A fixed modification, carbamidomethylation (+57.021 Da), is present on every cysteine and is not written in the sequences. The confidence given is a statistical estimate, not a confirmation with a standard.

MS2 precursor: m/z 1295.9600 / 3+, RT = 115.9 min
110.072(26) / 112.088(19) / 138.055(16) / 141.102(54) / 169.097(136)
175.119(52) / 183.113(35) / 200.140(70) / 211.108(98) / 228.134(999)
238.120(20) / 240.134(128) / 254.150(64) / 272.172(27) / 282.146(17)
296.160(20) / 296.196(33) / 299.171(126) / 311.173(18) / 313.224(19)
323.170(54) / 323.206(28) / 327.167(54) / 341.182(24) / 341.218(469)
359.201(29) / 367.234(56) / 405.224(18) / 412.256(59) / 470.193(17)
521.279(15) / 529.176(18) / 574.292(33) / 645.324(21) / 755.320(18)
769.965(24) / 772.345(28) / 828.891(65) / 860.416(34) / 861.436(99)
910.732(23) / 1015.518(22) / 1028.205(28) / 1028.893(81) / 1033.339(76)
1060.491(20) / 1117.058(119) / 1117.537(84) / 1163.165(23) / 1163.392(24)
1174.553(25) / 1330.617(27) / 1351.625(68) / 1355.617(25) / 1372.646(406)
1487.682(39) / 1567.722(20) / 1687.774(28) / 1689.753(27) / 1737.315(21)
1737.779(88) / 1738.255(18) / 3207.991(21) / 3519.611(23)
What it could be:
- LNLAPAATTSNEPSGNNPPTHLSLDPTNAENTASQSPR at M+1 | 70%
- LNLAPAATTSN(+0.98)EPSGNNPPTHLSLDPTNAENTASQSPR | 15%
- something else | 15%
Source protein: Death domain-associated protein 6 (DAXX, Q9UER7)
Location: 143-180
Protein's organism: Homo sapiens
Labelled peaks (top candidate):
110.072(26) "immonium H" / 112.088(19) "immonium R-17" / 138.055(16) "?" / 141.102(54) "internal AP-28" / 169.097(136) "internal AP"
175.119(52) "y1" / 183.113(35) "?" / 200.140(70) "a2" / 211.108(98) "b2-17" / 228.134(999) "b2"
238.120(20) "?" / 240.134(128) "internal APA" / 254.150(64) "?" / 272.172(27) "y2" / 282.146(17) "?"
296.160(20) "internal PPT" / 296.196(33) "?" / 299.171(126) "internal NLA" / 311.173(18) "internal APAA" / 313.224(19) "a3"
323.170(54) "y6^2" / 323.206(28) "b3-18" / 327.167(54) "?" / 341.182(24) "internal PAAT" / 341.218(469) "b3"
359.201(29) "y3" / 367.234(56) "?" / 405.224(18) "?" / 412.256(59) "b4" / 470.193(17) "?"
521.279(15) "?" / 529.176(18) "?" / 574.292(33) "y5" / 645.324(21) "y6" / 755.320(18) "?"
769.965(24) "?" / 772.345(28) "?" / 828.891(65) "?" / 860.416(34) "y8" / 861.436(99) "?"
910.732(23) "?" / 1015.518(22) "?" / 1028.205(28) "?" / 1028.893(81) "?" / 1033.339(76) "?"
1060.491(20) "y10" / 1117.058(119) "y21^2" / 1117.537(84) "?" / 1163.165(23) "?" / 1163.392(24) "?"
1174.553(25) "y11" / 1330.617(27) "?" / 1351.625(68) "y26^2" / 1355.617(25) "y13-17" / 1372.646(406) "y13"
1487.682(39) "y14" / 1567.722(20) "?" / 1687.774(28) "y16" / 1689.753(27) "?" / 1737.315(21) "y34^2"
1737.779(88) "?" / 1738.255(18) "?" / 3207.991(21) "?" / 3519.611(23) "?"

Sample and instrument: Source organism: Homo sapiens. Sample details: material: peripheral blood mononuclear cells; treatment: inflammatory stimulation; extract: nuclear proteins; method: Q Exactive LC-MS/MS. Digestion enzyme: trypsin. How were the ions fragmented? By HCD.